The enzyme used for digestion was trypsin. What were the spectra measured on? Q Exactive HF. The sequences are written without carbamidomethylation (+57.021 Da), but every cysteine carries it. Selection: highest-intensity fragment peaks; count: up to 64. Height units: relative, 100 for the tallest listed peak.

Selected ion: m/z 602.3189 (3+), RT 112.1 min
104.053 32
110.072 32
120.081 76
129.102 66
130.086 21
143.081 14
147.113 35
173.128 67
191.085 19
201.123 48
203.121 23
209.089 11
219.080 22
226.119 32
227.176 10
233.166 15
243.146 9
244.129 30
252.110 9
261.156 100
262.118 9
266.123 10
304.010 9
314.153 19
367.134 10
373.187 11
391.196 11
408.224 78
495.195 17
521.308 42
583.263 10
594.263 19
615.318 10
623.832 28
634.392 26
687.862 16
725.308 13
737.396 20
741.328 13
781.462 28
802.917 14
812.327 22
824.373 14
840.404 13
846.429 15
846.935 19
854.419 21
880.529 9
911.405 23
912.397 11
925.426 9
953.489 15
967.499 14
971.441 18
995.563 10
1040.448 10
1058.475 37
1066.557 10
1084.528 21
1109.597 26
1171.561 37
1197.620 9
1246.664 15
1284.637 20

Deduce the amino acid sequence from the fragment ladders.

The neutral mass is 1803.935 Da for the 3+ precursor at m/z 602.3189.

Starting from water plus a proton (19.018), the y series reads from the C-terminus:
y1 147.113: +128.095 = K
y2 261.156: +114.043 = N
y3 408.224: +147.068 = F
y4 521.308: +113.084 = L/I
y5 634.392: +113.084 = L/I
y6 781.462: +147.070 = F
y7 880.529: +99.067 = V
y8 995.563: +115.034 = D
y9 1109.597: +114.034 = N
y10 1246.664: +137.067 = H
MH+ minus the last y ion: 558.28 = an unread stretch

b-ion ladder, read starting at the N-terminus, from a single proton (1.007):
b2 201.123: +200.116 = perhaps L/I + S, or T + V (order unknown)
b(n) 925.426: +724.303 = an unread stretch
b(n) 1171.561: +246.135 = perhaps F + V (order unknown)
b(n) 1284.637: +113.076 = L/I

Joining the ladders at b 201.123 and y 1246.664: 358.16 = an unread stretch

Reading, N- to C-terminus: <200.116><358.16>HNDVFLLFNK (unresolved stretches are given as masses). L = Leu or Ile.

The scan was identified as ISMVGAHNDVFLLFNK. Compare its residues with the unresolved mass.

The gap of 200.116 is IS, calculated 200.116.
The gap of 358.16 is MVGA, calculated 358.167.
The peptide's calculated mass is 1803.934 Da.

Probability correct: 0.99
What each peak is:
  147.113 y1+
  261.156 y2+
  408.224 y3+
  521.308 y4+
  634.392 y5+
  781.462 y6+
  880.529 y7+
  995.563 y8+
  1109.597 y9+
  1246.664 y10+
  623.832 y10++
  687.862 y12++
  737.396 y13++
  802.917 y14++
  846.429 y15++
  201.123 b2+
  925.426 b9+
  1171.561 b11+
  1284.637 b12+
  129.102 y1-H2O+
  130.086 y1-NH3+
  243.146 y2-H2O+
  244.129 y2-NH3+
  391.196 y3-NH3+
  615.318 y10-NH3++
  314.153 b3-H2O+
  173.128 a2+
  191.085 internal SM-CO
  219.080 internal SM
  227.176 internal LL
  252.110 internal HN
  262.118 internal FN
  266.123 internal GAH
  367.134 internal HND
  104.053 immonium M
  110.072 immonium H
  120.081 immonium F
  846.935 y15++ M+1